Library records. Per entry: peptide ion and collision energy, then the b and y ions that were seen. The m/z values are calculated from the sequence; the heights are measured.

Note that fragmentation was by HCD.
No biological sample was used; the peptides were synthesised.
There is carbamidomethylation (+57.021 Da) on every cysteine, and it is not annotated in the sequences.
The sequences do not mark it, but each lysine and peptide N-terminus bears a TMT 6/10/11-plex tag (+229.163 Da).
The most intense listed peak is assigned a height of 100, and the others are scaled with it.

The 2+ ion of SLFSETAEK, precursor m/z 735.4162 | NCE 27
317.202=58 [b_1+] 376.276=100 [y_1+] 430.286=70 [b_2+] 505.318=39 [y_2+] 576.355=44 [y_3+]
577.355=79 [b_3+] 664.387=29 [b_4+] 677.403=81 [y_4+] 793.429=54 [b_5+] 806.446=31 [y_5+]
893.478=81 [y_6+] 894.477=43 [b_6+] 965.514=26 [b_7+] 1040.546=74 [y_7+] 1094.557=58 [b_8+]
1153.630=30 [y_8+]

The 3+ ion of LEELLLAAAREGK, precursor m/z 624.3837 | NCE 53
343.254=26 [b_1+] 376.276=13 [y_1+] 433.297=32 [y_2+] 466.280=3 [y_7++] 472.297=40 [b_2+]
522.822=2 [y_8++] 562.340=21 [y_3+] 579.364=2 [y_9++] 601.339=100 [b_3+] 714.424=68 [b_4+]
718.441=2 [y_4+] 827.508=35 [b_5+] 860.515=3 [y_6+] 931.552=5 [y_7+] 940.592=7 [b_6+]
1011.629=2 [b_7+] 1044.636=5 [y_8+] 1157.720=3 [y_9+] 1270.804=2 [y_10+]

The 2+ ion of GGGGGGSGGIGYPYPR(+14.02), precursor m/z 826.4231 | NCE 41
189.135=70 [y_1+] 286.187=58 [y_2+] 287.192=55 [b_1+] 344.213=27 [b_2+] 401.235=18 [b_3+]
449.251=6 [y_3+] 458.256=24 [b_4+] 515.278=25 [b_5+] 546.303=37 [y_4+] 572.299=27 [b_6+]
659.331=19 [b_7+] 716.352=26 [b_8+] 773.374=100 [b_9+] 886.458=19 [b_10+] 943.479=52 [b_11+]
1080.547=50 [y_10+] 1106.543=11 [b_12+]

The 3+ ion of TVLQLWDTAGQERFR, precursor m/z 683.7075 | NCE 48
175.119=34 [y_1+] 239.648=9 [y_3++] 322.187=19 [y_2+] 331.218=63 [b_1+] 396.709=3 [y_6++]
430.286=100 [b_2+] 432.228=4 [y_7++] 478.288=4 [y_3+] 482.752=11 [y_8++] 543.370=65 [b_3+]
671.429=42 [b_4+] 784.513=6 [b_5+] 792.411=2 [y_6+] 863.448=1 [y_7+] 964.496=2 [y_8+]